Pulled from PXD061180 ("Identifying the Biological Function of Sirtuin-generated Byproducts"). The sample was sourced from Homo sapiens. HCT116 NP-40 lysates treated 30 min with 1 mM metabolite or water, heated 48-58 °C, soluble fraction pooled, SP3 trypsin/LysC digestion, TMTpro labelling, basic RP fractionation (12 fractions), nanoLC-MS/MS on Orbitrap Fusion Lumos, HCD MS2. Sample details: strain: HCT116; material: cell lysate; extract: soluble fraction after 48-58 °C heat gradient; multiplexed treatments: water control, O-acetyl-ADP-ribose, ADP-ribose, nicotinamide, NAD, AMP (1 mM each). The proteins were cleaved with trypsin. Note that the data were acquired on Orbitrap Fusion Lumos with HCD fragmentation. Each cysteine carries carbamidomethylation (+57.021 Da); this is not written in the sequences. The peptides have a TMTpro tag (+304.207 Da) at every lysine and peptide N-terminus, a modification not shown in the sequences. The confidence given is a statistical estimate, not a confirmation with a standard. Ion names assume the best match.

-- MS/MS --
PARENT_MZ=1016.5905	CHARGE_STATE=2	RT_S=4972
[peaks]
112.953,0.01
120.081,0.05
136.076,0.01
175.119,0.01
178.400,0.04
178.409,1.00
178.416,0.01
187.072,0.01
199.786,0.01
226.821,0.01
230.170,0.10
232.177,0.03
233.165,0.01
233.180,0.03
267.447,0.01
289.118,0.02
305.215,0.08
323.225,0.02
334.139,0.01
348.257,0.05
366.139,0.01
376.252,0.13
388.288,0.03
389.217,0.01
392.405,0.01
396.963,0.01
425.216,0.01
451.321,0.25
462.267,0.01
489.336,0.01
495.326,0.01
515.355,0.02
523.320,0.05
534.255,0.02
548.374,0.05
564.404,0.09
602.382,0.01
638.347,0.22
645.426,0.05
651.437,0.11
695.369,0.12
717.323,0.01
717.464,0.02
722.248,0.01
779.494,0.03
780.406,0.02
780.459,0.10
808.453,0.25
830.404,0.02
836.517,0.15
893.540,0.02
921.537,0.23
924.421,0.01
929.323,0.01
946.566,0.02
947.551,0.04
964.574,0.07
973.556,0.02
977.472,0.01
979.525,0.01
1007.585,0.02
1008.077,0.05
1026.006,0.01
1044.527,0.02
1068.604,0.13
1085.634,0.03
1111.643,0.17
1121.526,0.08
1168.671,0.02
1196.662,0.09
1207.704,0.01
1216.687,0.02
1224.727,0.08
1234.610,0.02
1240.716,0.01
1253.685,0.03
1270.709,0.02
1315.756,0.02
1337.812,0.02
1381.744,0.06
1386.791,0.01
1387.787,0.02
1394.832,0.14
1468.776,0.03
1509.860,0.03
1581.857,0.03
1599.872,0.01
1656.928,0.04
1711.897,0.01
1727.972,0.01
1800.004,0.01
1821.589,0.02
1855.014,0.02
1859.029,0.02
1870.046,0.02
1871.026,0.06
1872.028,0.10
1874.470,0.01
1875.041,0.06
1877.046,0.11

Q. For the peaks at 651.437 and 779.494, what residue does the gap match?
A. Here the gap is 128.057, a match for glutamine (Q) with its residue mass of 128.059.

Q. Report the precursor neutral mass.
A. With 1.00728 as the proton mass, (m/z − 1.00728) × 2 = 2031.166 Da.

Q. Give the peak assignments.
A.
ion	m/z
y1 +K	451.32
y2 +L	564.40
y3 +S	651.44
y4 +Q	779.49
y5 +G	836.52
y6 +Q	964.57
y7 +F	1111.64
y8 +I	1224.73
y9 +I	1337.81
y10 +G	1394.83
y11 +D	1509.86
y12 +F	1656.93
b1 +A	376.25
b2 +F	523.32
b3 +D	638.35
b4 +G	695.37
b5 +I	808.45
b6 +I	921.54
b7 +F	1068.60
b8 +Q	1196.66
b9 +G	1253.69
b10 +Q	1381.74
b11 +S	1468.78
b12 +L	1581.86
y6-H2O	946.57
y6-NH3	947.55
y8-NH3	1207.70
a1	348.26
a2	495.33
a5	780.46
a6	893.54
a8	1168.67
precursor-H2O^2	1007.59
precursor-NH3^2	1008.08
internal IFQ	389.22
Imm-F	120.08
cleaved tag	305.22

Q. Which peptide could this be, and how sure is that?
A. AFDGIIFQGQSLK - 0.99

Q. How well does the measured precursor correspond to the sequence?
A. Compared with the calculated m/z (1016.5898), the error amounts to +0.7 ppm.

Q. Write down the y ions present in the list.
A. y1, y2, y3, y4, y5, y6, y7, y8, y9, y10, y11 and y12.

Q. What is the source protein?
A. Splicing factor U2AF 65 kDa subunit (U2AF2, P26368), residues 213 to 225.

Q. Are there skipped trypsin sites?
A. It has none.